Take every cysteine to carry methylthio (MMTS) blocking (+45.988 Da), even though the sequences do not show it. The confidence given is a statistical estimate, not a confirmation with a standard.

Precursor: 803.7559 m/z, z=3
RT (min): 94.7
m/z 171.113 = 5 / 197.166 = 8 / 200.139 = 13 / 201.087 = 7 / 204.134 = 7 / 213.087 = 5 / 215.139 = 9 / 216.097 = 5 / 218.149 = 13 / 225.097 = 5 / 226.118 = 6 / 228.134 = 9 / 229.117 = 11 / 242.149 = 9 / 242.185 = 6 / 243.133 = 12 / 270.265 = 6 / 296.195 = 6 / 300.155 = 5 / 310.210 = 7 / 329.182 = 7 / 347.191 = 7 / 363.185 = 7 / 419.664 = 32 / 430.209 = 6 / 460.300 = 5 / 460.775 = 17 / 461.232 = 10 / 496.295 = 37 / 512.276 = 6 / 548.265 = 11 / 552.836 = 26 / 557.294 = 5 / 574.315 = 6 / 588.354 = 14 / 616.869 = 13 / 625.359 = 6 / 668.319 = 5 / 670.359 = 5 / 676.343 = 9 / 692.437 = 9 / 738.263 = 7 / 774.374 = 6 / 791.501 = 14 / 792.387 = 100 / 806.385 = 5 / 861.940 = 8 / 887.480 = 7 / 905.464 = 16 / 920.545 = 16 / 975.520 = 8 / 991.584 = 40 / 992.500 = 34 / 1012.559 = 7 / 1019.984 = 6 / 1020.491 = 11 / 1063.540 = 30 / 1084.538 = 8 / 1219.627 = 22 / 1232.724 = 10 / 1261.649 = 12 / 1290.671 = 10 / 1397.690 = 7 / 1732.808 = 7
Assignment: no peptide assigned
Measured neutral mass: 2408.246 Da

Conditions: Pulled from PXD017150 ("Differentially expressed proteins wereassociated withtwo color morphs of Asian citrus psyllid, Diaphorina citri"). Sample origin: Diaphorina citri. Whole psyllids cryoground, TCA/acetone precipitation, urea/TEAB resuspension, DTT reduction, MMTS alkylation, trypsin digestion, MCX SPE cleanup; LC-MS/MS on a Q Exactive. Cleaved with trypsin. Tandem mass spectra were obtained on Q Exactive.